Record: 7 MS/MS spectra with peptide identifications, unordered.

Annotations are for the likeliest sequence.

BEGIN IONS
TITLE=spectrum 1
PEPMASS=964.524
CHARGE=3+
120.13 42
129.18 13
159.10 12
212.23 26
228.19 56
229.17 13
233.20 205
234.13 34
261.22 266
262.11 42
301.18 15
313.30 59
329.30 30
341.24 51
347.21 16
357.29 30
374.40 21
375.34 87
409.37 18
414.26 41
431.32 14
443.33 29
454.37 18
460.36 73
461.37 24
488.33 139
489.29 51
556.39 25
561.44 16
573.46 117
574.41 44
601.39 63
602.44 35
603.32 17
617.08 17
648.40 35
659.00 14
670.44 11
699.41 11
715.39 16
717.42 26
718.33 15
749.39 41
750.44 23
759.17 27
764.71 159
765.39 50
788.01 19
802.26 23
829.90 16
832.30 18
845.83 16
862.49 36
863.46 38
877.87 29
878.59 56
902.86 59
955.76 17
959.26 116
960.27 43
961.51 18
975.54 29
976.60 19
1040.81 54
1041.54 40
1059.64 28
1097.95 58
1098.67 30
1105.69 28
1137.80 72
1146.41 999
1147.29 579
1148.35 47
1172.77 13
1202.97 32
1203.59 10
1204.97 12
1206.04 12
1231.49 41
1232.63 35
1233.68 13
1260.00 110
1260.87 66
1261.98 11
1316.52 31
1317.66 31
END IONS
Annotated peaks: 1146.41 = y20 2+; 261.22 = b2; 233.20 = a2; 764.71 = y20 3+; 488.33 = b5; 573.46 = a6; 959.26 = y17 2+ or b17 2+; 1260.00 = y23 2+; 375.34 = y7 2+; 601.39 = b6; 1040.81 = y18 2+; 489.29 = b5 isotope; 120.13 = immonium F; 414.26 = y4; 749.39 = y7; 862.49 = y8; 648.40 = y6; 357.29 = y3; 750.44 = y7 isotope; 374.40 = b3
Assignment: LFIGGLPNYLNDDQVKELLTSFGPLK
Certainty: very high
Monoisotopic mass: 2890.5480 Da

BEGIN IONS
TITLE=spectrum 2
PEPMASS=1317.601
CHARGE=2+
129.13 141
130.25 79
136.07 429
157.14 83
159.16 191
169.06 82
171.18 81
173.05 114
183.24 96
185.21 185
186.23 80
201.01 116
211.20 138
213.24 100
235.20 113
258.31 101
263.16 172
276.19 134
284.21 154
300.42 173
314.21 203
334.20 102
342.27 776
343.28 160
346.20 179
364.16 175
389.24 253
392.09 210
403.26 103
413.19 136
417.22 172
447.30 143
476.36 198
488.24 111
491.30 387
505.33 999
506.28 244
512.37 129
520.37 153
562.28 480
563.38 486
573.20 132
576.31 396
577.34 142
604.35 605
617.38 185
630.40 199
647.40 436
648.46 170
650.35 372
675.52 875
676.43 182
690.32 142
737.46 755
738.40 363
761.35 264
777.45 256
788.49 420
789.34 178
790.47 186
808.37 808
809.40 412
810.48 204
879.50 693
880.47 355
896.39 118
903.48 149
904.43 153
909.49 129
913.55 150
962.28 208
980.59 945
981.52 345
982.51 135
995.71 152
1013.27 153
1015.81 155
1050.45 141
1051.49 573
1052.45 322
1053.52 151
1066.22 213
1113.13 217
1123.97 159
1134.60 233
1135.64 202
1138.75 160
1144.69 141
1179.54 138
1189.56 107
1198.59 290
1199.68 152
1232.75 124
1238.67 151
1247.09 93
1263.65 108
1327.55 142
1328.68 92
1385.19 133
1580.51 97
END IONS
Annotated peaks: 505.33 = b3; 980.59 = y10; 675.52 = b5; 808.37 = y8; 342.27 = b2; 737.46 = y7; 879.50 = y9; 604.35 = b4; 1051.49 = y11; 563.38 = y5; 647.40 = a5; 136.07 = immonium Y; 788.49 = b6; 809.40 = y8 isotope; 576.31 = a4; 650.35 = y6; 738.40 = y7 isotope; 880.47 = y9 isotope; 981.52 = y10 isotope; 1052.45 = y11 isotope; 1198.59 = y12; 389.24 = y3; 506.28 = b3 isotope; 314.21 = a2; 476.36 = y4; 790.47 = y8-H2O; 676.43 = b5 isotope; 789.34 = b6 isotope; 1199.68 = y12 isotope; 903.48 = b7; 1327.55 = y13; 129.13 = y1-H2O; 1050.45 = b8; 1179.54 = b9; 276.19 = y2; 1328.68 = y13 isotope
Assignment: LC[+125.0477]YVALDFEQEM[+15.9949]ATAASSSSLEK
Certainty: high

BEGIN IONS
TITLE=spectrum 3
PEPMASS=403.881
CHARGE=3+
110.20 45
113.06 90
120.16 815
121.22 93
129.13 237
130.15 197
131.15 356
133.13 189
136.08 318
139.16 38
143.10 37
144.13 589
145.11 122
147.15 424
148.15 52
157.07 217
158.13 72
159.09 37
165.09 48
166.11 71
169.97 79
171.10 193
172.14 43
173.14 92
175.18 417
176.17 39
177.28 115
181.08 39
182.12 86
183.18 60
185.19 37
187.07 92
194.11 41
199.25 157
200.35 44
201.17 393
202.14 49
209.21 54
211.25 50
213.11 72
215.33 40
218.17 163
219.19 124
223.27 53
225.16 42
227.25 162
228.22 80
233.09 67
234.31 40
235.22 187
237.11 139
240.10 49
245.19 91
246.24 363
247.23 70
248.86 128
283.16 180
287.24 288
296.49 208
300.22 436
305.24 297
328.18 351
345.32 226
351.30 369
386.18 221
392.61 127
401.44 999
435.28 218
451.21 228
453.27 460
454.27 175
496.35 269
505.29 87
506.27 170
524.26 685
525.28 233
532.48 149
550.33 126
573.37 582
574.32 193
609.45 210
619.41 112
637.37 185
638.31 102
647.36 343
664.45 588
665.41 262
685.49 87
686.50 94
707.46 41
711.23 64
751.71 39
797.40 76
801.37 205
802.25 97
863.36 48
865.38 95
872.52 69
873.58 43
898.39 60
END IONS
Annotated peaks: 524.26 = b5; 573.37 = y4; 453.27 = b4; 147.15 = y1; 201.17 = b2; 246.24 = y2; 287.24 = y4 2+; 129.13 = y1-H2O; 525.28 = b5 isotope; 345.32 = y3; 435.28 = b4-H2O; 574.32 = y4 isotope; 637.37 = b6; 454.27 = b4 isotope; 506.27 = b5-H2O; 227.25 = b4 2+; 532.48 = b9 2+; 619.41 = b6-H2O; 638.31 = b6 isotope; 865.38 = b7; 686.50 = y5; 173.14 = a2 or y3 2+; 505.29 = y8 2+; 872.52 = y7; 110.20 = immonium H; 873.58 = y7 isotope
Assignment: SLHDALC[+125.0477]VVK
Certainty: high

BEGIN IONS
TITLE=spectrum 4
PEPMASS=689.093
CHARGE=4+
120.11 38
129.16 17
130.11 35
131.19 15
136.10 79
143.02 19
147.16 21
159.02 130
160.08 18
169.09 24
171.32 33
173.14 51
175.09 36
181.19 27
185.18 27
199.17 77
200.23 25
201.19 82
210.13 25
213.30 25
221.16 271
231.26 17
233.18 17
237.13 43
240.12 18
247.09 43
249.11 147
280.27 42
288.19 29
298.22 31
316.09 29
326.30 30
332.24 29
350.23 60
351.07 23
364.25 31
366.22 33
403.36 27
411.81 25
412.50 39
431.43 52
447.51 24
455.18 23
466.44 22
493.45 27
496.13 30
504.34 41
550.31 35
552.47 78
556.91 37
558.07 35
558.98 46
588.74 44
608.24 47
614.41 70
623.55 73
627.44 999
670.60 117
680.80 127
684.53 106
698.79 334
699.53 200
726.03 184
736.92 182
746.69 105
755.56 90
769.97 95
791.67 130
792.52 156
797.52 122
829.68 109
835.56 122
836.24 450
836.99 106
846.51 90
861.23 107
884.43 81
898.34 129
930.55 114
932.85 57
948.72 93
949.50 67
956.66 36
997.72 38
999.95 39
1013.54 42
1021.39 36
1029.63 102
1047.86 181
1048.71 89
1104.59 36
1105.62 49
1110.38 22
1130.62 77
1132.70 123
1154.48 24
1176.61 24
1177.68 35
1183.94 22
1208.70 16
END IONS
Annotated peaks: 836.24 = y24 3+; 698.79 = y13 2+ or y20 3+; 221.16 = a2; 736.92 = y21 3+; 1047.86 = y20 2+; 249.11 = b2; 898.34 = y17 2+; 670.60 = b13-H2O 2+ or y12 2+; 861.23 = b17 2+ or y16-NH3 2+; 769.97 = y22 3+; 948.72 = y18 2+; 846.51 = y7; 755.56 = y14 2+; 504.34 = y4; 120.11 = immonium F; 175.09 = y1; 1104.59 = y21 2+
Assignment: TFPTVNPTTGEVIGHVAEGDRADVDR
Certainty: high
Monoisotopic mass: 2752.3416 Da

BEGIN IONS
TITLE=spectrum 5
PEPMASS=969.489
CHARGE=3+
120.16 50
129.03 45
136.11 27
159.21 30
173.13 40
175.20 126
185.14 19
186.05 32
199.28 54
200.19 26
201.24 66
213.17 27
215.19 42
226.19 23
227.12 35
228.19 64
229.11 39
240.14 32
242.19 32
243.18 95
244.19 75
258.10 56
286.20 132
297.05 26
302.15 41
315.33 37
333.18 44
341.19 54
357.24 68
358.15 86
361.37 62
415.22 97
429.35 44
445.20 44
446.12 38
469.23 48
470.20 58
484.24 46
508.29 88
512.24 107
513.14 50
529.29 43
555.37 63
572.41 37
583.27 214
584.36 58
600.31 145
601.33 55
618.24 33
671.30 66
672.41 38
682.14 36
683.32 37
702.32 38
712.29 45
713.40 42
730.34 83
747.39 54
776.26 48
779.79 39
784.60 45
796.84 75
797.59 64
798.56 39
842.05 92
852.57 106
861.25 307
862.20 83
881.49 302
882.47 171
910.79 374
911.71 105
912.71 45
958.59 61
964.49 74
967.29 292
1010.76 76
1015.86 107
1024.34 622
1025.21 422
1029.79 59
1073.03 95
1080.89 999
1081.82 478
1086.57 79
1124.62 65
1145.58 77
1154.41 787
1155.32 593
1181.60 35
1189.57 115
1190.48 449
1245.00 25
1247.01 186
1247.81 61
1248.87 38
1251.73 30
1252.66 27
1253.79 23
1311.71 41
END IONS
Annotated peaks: 1080.89 = y17 2+; 1154.41 = y18 2+; 1024.34 = y16 2+; 910.79 = y14 2+; 861.25 = y13 2+; 881.49 = y7; 967.29 = y15 2+; 583.27 = b6-NH3; 1247.01 = y20 2+; 882.47 = y7 isotope; 600.31 = b6; 286.20 = b3; 175.20 = y1; 1189.57 = y19 2+; 512.24 = b5-NH3; 415.22 = b4; 508.29 = y4; 730.34 = b7-NH3; 671.30 = y5; 361.37 = y3; 584.36 = b6-NH3 isotope; 601.33 = b6 isotope; 747.39 = b7; 120.16 = immonium F; 529.29 = b5; 173.13 = b2; 672.41 = y5 isotope; 1251.73 = y10; 136.11 = immonium Y; 1252.66 = y10 isotope
Assignment: GDLENAFLNLVQC[+125.0477]IQNKPLYFADR
Certainty: high

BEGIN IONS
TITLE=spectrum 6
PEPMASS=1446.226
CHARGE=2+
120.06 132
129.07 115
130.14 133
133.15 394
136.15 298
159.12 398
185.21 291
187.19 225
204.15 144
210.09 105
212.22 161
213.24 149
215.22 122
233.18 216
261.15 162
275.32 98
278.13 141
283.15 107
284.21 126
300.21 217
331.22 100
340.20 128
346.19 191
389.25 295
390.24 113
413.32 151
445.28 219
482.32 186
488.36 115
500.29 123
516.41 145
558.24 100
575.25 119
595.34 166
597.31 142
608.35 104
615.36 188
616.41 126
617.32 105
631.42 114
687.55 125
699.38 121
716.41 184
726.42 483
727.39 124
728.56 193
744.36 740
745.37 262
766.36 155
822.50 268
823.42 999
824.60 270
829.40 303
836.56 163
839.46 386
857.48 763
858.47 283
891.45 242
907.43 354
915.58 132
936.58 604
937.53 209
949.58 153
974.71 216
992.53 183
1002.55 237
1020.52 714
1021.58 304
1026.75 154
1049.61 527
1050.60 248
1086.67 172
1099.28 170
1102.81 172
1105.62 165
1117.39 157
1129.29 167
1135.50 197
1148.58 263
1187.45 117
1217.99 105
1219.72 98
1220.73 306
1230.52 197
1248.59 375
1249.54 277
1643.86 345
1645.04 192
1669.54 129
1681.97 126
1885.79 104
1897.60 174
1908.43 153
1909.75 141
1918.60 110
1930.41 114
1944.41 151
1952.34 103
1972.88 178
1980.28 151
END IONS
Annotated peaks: 823.42 = y8; 857.48 = b8; 744.36 = b7; 1020.52 = b9; 936.58 = y9; 1049.61 = y10; 726.42 = b7-H2O; 159.12 = a2; 839.46 = b8-H2O; 1248.59 = b10; 1643.86 = y16; 1021.58 = b9 isotope; 829.40 = a8; 136.15 = immonium Y; 858.47 = b8 isotope; 1249.54 = b10 isotope; 824.60 = y8 isotope; 822.50 = y16 2+; 1148.58 = y11; 745.37 = b7 isotope; 1050.60 = y10 isotope; 1002.55 = b9-H2O; 187.19 = b2; 445.28 = y4; 300.21 = b3; 937.53 = y9 isotope; 1230.52 = b10-H2O; 1645.04 = y16 isotope; 346.19 = y3; 615.36 = b6; 482.32 = b5-H2O; 716.41 = a7; 992.53 = a9; 766.36 = y7; 413.32 = b4; 516.41 = y5; 597.31 = b6-H2O; 130.14 = y1-NH3; 727.39 = b7-H2O isotope; 500.29 = b5; 129.07 = y1-H2O; 1219.72 = y12
Assignment: EGILSDEIYC[+125.0477]PPETAVLLGSYAVQAK
Certainty: high

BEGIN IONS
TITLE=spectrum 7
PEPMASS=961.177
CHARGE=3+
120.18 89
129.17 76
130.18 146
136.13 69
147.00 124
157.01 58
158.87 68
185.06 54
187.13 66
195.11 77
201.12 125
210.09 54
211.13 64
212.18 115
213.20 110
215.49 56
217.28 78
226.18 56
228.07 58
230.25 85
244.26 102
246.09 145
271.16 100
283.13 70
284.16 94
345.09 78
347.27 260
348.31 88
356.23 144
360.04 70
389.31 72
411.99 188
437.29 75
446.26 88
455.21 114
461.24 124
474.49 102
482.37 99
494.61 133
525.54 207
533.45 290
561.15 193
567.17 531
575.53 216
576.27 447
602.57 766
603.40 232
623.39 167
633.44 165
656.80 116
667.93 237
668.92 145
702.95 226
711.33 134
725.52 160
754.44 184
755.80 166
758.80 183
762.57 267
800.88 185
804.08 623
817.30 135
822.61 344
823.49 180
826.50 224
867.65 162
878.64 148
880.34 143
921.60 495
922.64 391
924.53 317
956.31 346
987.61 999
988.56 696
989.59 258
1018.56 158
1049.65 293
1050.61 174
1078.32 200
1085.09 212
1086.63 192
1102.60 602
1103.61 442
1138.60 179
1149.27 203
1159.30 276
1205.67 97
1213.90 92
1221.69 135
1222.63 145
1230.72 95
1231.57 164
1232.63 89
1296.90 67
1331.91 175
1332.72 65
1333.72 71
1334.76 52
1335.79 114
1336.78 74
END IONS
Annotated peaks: 987.61 = y9; 988.56 = y9 isotope; 1102.60 = y10; 921.60 = b8; 576.27 = b10 2+; 1103.61 = y10 isotope; 822.61 = b7; 1049.65 = b9; 533.45 = y5; 347.27 = y3; 667.93 = b12 2+; 826.50 = b15 2+; 525.54 = b9 2+; 411.99 = b7 2+; 823.49 = b7 isotope; 1050.61 = b9 isotope; 130.18 = y1-NH3; 246.09 = y2; 1221.69 = b11; 461.24 = b8 2+; 1230.72 = y11; 446.26 = y4; 226.18 = a2
Assignment: RPLIDQVVQTALSETQDPEEVSVTVK
Certainty: very high
Monoisotopic mass: 2880.5080 Da

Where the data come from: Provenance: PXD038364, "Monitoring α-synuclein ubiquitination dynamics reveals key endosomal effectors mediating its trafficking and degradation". Species: Homo sapiens. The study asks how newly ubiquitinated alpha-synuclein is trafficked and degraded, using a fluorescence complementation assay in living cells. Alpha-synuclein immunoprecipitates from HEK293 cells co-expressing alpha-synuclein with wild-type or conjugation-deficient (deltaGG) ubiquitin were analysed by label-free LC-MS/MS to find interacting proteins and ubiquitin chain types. The peptides result from digestion with trypsin. Fragment m/z values are accurate only to about 0.5.